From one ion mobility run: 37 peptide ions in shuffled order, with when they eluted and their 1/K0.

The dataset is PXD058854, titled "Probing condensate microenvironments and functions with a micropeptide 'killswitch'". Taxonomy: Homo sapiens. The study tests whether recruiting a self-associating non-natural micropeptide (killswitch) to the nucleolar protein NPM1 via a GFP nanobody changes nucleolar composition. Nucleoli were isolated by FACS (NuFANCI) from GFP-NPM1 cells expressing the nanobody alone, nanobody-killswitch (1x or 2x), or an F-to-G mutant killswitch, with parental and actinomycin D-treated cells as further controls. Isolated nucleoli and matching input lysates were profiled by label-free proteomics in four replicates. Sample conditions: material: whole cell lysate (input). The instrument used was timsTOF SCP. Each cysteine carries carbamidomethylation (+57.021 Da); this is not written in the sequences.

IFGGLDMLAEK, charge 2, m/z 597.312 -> 1/K0 0.907, RT 45.2 min
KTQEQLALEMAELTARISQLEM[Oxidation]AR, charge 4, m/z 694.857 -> 1/K0 0.925, RT 56.1 min
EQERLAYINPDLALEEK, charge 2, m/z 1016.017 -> 1/K0 1.202, RT 39.2 min
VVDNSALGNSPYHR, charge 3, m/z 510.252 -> 1/K0 0.805, RT 18.3 min
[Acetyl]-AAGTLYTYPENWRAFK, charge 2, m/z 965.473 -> 1/K0 1.204, RT 45.9 min
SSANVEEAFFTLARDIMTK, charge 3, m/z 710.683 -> 1/K0 0.954, RT 63.1 min
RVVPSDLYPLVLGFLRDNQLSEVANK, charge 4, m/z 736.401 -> 1/K0 0.960, RT 61.2 min
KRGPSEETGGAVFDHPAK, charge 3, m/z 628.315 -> 1/K0 0.898, RT 14.3 min
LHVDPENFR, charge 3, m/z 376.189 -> 1/K0 0.682, RT 24.8 min
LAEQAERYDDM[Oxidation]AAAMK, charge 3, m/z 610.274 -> 1/K0 0.866, RT 20.4 min
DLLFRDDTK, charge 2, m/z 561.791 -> 1/K0 0.883, RT 27.8 min
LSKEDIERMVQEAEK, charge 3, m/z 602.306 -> 1/K0 0.866, RT 39.4 min
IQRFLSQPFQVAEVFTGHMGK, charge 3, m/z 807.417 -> 1/K0 1.056, RT 50.9 min
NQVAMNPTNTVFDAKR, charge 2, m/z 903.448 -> 1/K0 1.131, RT 29.1 min
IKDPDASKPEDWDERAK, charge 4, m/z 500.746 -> 1/K0 0.818, RT 16.7 min
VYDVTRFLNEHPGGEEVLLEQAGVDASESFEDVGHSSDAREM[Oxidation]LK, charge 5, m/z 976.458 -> 1/K0 1.169, RT 52.1 min
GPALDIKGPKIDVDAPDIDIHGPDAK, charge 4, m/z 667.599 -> 1/K0 0.968, RT 40.3 min
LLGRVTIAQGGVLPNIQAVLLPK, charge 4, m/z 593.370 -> 1/K0 0.910, RT 57.0 min
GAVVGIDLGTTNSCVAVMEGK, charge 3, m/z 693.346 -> 1/K0 0.962, RT 43.3 min
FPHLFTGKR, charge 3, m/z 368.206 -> 1/K0 0.690, RT 25.0 min
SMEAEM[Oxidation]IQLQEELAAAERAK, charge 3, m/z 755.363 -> 1/K0 0.997, RT 52.0 min
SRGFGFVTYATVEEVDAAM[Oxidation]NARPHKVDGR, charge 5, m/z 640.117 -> 1/K0 0.912, RT 38.6 min
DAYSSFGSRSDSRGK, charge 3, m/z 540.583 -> 1/K0 0.824, RT 13.9 min
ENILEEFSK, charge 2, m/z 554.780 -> 1/K0 0.865, RT 40.5 min
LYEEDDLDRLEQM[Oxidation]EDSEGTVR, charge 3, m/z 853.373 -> 1/K0 0.941, RT 39.6 min
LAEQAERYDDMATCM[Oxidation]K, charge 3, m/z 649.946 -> 1/K0 0.900, RT 20.5 min
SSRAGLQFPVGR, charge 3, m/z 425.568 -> 1/K0 0.757, RT 27.5 min
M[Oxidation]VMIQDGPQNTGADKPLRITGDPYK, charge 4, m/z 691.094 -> 1/K0 0.960, RT 31.0 min
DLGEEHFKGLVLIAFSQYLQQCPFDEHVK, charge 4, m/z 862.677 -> 1/K0 1.044, RT 60.7 min
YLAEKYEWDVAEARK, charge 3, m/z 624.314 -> 1/K0 0.911, RT 29.0 min
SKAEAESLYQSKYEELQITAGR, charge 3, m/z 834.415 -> 1/K0 0.967, RT 32.2 min
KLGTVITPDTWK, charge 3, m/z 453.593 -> 1/K0 0.774, RT 32.0 min
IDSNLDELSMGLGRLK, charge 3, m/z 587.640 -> 1/K0 0.882, RT 43.7 min
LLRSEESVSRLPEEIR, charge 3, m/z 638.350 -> 1/K0 0.956, RT 29.1 min
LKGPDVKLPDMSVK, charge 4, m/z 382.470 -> 1/K0 0.733, RT 32.9 min
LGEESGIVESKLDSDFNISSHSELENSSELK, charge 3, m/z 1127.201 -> 1/K0 1.219, RT 41.2 min
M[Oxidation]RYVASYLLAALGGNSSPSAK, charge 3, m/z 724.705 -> 1/K0 1.020, RT 47.2 min